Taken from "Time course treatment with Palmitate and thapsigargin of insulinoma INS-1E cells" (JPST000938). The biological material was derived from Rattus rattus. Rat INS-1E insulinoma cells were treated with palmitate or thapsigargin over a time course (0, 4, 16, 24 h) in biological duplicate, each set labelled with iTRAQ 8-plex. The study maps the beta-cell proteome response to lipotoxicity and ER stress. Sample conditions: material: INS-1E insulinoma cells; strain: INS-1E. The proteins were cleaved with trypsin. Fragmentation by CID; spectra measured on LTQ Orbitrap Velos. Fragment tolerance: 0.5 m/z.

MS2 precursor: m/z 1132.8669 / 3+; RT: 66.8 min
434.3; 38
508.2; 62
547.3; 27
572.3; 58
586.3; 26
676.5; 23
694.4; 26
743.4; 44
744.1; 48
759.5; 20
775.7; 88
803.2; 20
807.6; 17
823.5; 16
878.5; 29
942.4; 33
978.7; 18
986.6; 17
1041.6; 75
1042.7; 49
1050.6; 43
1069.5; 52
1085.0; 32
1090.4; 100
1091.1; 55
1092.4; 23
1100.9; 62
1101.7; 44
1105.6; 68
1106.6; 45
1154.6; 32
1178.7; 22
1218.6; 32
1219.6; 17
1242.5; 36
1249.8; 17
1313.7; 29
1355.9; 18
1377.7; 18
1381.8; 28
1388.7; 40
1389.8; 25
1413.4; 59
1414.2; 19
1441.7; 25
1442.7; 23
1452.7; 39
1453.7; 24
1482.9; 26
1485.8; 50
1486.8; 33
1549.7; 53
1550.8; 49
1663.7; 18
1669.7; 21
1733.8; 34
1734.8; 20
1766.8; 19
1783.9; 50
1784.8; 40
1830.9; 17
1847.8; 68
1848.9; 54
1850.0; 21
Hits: {"(itraq8)-EIEM(ox)YQGAAQYENPPHIYALADSM(ox)YR": "high"}
Modified residues: an iTRAQ 8-plex tag on the N-terminus, oxidation on M4 and oxidation on M24 | Molecular formula: C143[13C]7H222N37[15N]O48S2 | Monoisotopic mass: 3395.5745 Da | Cleavages seen: 16 of 25 | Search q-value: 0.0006 | Observed mass: 3395.579 Da
Ions assigned: 434.3 b1; 547.3 b2; 572.3 y4; 586.3 b7^2+; 676.5 b3; 775.7 y13^2+; 823.5 b4 or y14-H2O^2+; 942.4 y8; 978.7 y16^2+; 986.6 b5; 1090.4 b16^2+; 1105.6 y9; 1106.6 y9 M+1; 1218.6 y10; 1219.6 y10 M+1; 1242.5 b8; 1313.7 b9; 1355.9 b21^2+; 1413.4 b22^2+; 1441.7 b10; 1442.7 b10 M+1; 1452.7 y12; 1453.7 y12 M+1; 1549.7 y13; 1550.8 y13 M+1; 1663.7 y14; 1733.8 b12; 1734.8 b12 M+1; 1847.8 b13; 1848.9 b13 M+1